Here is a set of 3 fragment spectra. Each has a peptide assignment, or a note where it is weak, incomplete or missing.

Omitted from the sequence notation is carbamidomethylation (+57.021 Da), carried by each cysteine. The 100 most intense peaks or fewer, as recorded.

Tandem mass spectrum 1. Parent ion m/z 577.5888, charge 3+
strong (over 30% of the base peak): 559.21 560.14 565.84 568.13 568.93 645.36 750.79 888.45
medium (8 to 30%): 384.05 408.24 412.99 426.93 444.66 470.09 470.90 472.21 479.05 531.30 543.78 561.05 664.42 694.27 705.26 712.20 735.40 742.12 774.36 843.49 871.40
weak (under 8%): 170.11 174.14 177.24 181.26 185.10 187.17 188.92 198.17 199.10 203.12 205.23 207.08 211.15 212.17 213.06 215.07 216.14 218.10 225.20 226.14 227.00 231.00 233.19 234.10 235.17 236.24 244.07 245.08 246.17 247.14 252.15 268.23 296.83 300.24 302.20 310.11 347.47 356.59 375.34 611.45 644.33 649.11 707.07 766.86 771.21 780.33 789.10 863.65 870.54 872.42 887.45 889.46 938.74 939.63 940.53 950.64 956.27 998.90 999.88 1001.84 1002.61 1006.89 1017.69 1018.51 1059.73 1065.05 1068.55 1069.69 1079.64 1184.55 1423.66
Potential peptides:
- TEK(+8.01)EDTMNENDNFK(+8.01)	almost certain, 99%
Order not shown by the fragments: T1-E2, K3-D5, T6-M7, D11-N12
What each peak is: 231.00: b(2), 302.20: y(2), 444.66: y(7)^2+, 479.05: b(8)^2+, 531.30: y(4), 543.78: b(9)^2+, 611.45: b(5), 645.36: y(5), 694.27: b(6)-18, 750.79: y(12)^2+, 774.36: y(6), 789.10: b(13)^2+, 843.49: b(7), 871.40: y(7)-17, 872.42: y(7)-17 M+1, 888.45: y(7), 889.46: y(7) M+1

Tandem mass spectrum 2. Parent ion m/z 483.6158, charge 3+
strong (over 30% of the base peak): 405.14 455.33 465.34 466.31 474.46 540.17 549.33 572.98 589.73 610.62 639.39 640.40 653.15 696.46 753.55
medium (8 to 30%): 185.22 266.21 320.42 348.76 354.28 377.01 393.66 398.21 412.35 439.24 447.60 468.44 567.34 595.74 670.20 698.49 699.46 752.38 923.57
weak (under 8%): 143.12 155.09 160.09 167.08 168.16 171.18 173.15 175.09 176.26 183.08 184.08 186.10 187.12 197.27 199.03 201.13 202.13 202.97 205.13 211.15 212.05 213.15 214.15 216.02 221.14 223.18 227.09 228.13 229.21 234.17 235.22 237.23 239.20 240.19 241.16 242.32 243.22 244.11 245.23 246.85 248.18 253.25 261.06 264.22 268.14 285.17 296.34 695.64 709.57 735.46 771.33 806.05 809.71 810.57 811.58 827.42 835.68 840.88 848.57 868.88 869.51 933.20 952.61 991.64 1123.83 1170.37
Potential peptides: unknown

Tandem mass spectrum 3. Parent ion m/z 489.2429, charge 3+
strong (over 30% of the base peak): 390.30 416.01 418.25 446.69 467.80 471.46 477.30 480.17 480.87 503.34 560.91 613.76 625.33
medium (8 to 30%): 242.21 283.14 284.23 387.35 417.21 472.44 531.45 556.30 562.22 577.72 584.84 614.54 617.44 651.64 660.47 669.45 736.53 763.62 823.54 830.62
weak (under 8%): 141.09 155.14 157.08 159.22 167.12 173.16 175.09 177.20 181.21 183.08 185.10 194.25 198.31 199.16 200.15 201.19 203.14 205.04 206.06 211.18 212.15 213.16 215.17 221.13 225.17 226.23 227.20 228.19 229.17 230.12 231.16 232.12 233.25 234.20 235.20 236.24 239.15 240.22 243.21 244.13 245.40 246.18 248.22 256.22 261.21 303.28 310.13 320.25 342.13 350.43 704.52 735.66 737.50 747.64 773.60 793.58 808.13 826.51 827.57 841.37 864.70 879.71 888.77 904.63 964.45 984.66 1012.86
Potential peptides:
- ESEDLLR(+10.01)EAEEK(+8.01)	almost certain, 99%
Order not shown by the fragments: E1-S2, R7-E11
What each peak is: 155.14: y(1), 199.16: b(2)-18, 390.30: y(6)^2+, 418.25: b(7)-18^2+, 446.69: y(7)^2+, 503.34: y(8)^2+, 556.30: b(5)-18, 560.91: y(9)^2+, 625.33: y(10)^2+, 964.45: b(8)-18

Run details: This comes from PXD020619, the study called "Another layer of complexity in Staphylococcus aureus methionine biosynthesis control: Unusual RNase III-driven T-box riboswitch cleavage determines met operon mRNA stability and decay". The sample derives from Staphylococcus aureus subsp. aureus str. Newman. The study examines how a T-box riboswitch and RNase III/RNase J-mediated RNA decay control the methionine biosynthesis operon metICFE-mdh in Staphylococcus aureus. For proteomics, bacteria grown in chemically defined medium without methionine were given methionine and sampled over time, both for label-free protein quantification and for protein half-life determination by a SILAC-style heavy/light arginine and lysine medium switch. Digest: trypsin. Fragment masses are of low resolution, good to about 0.5 m/z.